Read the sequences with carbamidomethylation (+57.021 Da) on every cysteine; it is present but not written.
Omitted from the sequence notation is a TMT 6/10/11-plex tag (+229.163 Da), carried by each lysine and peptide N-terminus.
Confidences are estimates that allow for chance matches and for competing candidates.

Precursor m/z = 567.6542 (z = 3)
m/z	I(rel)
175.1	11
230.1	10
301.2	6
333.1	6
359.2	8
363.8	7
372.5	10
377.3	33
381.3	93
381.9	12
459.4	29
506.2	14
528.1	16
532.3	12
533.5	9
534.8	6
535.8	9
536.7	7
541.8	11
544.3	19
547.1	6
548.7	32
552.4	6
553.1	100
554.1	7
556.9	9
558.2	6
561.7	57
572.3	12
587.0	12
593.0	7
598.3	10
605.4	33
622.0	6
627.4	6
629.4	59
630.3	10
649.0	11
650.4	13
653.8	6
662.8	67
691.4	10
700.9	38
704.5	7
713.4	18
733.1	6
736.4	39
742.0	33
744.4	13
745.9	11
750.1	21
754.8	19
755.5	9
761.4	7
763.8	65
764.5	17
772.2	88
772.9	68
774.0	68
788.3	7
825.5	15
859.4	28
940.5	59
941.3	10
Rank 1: ATGLGPVDRVETTR
Probability: 99%
Modified residues: only the fixed ones
Formula: C69[13C]4H126N21[15N]O24
Protein's organism: Homo sapiens
Observed mass: 1699.941 Da
Order not shown by the fragments: none
Marked peaks:
| m/z | ion |
|---|---|
| 381.3 | y6++ |
| 662.8 | b11++ |
| 763.8 | b13++ |
| 629.4 | b5 |
| 940.5 | b8 |
| 561.7 | precursor-H2O+++ |
| 700.9 | y13++ |
| 605.4 | y5 |
| 377.3 | y3 |
| 548.7 | b9++ |
| 459.4 | b3 |
| 859.4 | y7-NH3 |
| 713.4 | b12++ |
| 825.5 | b7 |
| 506.2 | y4 |
| 650.4 | y12++ |
| 744.4 | y6-NH3 |
| 572.3 | b4 |
| 175.1 | y1 |
| 598.3 | b10++ |
| 630.3 | b5 isotope |
| 359.2 | y3-H2O |
| 761.4 | y6 |
| 704.5 | b12-H2O++ |
| 363.8 | b6++ |
| 622.0 | y11++ |
| 301.2 | b1 |

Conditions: Sample origin: Homo sapiens. Recorded for this sample: fraction: 17. The peptides result from digestion with trypsin. Run on Orbitrap Fusion Lumos, fragmented with CID. MS2 resolution: low (0.5 m/z tolerance).